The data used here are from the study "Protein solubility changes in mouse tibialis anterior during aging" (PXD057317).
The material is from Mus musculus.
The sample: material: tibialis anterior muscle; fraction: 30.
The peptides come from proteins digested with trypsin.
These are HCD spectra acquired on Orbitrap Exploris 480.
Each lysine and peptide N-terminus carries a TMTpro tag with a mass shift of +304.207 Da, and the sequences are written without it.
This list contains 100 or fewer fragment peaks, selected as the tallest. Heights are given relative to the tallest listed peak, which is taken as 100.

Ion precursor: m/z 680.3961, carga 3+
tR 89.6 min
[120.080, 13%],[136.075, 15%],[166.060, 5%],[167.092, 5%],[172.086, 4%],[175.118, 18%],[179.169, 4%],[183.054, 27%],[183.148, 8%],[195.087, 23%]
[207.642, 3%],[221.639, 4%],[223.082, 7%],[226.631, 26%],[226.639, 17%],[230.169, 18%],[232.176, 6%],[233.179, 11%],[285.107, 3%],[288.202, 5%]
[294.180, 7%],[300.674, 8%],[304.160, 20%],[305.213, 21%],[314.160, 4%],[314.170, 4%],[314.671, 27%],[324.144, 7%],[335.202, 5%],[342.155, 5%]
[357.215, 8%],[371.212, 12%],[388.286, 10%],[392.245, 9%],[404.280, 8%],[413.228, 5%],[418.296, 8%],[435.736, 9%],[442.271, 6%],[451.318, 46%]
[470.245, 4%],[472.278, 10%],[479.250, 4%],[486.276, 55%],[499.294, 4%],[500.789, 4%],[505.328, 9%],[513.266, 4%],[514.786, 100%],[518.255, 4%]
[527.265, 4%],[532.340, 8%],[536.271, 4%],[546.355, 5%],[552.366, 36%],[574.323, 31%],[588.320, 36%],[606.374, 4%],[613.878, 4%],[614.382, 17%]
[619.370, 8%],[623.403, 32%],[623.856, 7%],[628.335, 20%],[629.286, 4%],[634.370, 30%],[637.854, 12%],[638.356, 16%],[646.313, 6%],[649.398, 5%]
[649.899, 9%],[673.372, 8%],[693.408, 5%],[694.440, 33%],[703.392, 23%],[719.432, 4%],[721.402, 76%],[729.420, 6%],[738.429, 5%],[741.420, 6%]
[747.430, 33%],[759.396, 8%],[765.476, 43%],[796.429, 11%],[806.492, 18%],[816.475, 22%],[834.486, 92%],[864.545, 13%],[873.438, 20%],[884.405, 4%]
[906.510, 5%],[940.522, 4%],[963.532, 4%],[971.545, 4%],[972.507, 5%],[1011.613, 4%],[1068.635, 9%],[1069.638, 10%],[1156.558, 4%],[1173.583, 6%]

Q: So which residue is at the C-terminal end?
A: Lysine, K.

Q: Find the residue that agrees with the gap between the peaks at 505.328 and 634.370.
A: The residue mass of glutamate (E) is 129.043, which matches the gap of 129.042.

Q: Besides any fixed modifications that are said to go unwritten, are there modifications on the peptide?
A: No modifications to list.

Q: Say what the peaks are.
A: 120.080 Imm-F, 167.092 int HG-CO, 195.087 int HG, 305.213 whole tag, 342.155 int HGF, 392.245 b1, 451.318 y1, 486.276 b6^2, 505.328 b2, 514.786 b7^2, 552.366 y2, 588.320 b8^2, 606.374 a3, 623.403 y3, 634.370 b3, 637.854 b9^2, 638.356 b9^2 M+1, 673.372 b10^2, 693.408 a4, 694.440 y4, 703.392 b4-H2O, 721.402 b4, 765.476 y5, 806.492 a5, 816.475 b5-H2O, 834.486 b5, 864.545 y6, 971.545 b6, 1011.613 y7, 1068.635 y8, 1069.638 y8 M+1

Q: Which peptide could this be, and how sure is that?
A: SLESLHGFVAAATK
Estimated probability: 99%

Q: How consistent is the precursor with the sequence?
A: The calculated m/z equals 680.3976; accordingly, the error equals -2.1 ppm.

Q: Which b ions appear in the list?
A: b1, b2, b3, b4, b5, b6, b7, b8, b9 and b10.

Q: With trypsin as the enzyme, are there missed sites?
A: None.